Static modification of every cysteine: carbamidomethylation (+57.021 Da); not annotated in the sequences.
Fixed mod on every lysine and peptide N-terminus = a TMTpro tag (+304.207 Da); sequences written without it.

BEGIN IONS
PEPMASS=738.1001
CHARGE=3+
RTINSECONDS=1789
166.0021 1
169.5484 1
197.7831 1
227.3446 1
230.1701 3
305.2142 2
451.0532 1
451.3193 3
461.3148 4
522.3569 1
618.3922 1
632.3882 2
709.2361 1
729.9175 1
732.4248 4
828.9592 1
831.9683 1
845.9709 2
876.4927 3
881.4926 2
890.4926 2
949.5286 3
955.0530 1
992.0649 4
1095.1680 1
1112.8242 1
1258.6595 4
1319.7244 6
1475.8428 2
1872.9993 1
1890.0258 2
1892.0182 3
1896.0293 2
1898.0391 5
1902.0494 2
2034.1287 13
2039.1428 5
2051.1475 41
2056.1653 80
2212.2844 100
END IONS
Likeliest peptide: RPGESKPDSQAK
Confidence: 0.90
Calculated monoisotopic mass: 2211.2793 Da
Precursor error: -0.4 ppm
Bond coverage: 5 of 11
Source protein: Transcription elongation factor A like 5 (Tceal5, M0RDJ7)
Protein positions: 112-123
Taxon: Rattus norvegicus
Order not fixed by the main ion series: P2-K6, P7-D8, S9-Q10
Annotated peaks:
y1 451.3193
y2 522.3569
y6 949.5286
y11^2 876.4927
b1 461.3148
b6^2 632.3882
b8 1475.8428
b10^2 845.9709
b11^2 881.4926
b8-NH3^2 729.9175
p-NH3^3 732.4248
p 2212.2844
cleaved tag 305.2142

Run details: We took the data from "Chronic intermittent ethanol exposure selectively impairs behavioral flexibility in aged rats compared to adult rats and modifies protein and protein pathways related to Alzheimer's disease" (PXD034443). The sample is from Rattus norvegicus. The sample: material: hippocampus; time: young adult (8 weeks old at start); tmt mix: ethanol gavage and water gavage rats; fraction: 6. The protease used was trypsin. The mass spectrometer was Q Exactive HF.